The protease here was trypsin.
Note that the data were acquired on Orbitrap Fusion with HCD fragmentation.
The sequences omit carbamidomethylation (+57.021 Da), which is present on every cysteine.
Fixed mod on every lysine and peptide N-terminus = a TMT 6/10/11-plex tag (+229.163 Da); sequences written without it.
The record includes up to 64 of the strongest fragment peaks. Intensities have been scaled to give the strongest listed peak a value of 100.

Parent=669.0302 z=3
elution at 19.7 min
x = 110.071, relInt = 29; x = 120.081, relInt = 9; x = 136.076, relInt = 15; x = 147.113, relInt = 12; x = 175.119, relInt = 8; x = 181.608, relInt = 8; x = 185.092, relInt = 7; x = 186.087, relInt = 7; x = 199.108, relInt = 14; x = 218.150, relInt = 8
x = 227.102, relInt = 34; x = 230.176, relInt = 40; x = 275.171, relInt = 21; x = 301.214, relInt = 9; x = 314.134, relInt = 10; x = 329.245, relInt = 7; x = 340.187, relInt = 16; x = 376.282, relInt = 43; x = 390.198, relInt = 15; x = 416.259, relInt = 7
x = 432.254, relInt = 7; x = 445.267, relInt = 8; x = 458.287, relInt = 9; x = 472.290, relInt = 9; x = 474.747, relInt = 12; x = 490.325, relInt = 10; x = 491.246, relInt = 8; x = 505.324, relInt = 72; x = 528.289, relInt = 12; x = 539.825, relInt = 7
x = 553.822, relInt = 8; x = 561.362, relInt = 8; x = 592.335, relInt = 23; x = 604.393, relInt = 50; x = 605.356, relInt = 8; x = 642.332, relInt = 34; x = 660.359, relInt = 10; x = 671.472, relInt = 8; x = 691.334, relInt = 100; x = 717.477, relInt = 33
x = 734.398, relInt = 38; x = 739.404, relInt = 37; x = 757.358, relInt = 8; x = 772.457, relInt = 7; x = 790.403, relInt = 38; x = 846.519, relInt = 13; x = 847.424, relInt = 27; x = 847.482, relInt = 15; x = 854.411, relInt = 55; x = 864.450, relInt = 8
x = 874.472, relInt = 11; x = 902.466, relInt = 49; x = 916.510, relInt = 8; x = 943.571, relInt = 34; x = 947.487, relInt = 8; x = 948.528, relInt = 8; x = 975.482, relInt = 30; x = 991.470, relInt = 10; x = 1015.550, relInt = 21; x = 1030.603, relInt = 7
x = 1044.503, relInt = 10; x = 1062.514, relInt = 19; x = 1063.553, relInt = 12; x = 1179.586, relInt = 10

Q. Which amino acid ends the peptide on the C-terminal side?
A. K, lysine.

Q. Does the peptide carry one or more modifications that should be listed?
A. No, nothing to report.

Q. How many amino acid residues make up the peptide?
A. The peptide has 15 residues.

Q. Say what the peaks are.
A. [(301.214, "b1"), (314.134, "internal SPE"), (340.187, "internal PEL"), (376.282, "y1"), (432.254, "b2"), (472.290, "y6^2+"), (505.324, "y2"), (604.393, "y3"), (691.334, "b5"), (717.477, "y4"), (790.403, "b6"), (846.519, "y5"), (847.424, "b7"), (943.571, "y6"), (947.487, "a8"), (975.482, "b8"), (1030.603, "y7"), (1044.503, "b9-H2O"), (1062.514, "b9")]

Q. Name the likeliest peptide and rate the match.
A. AMGSDVGQSPELVEK (0.99)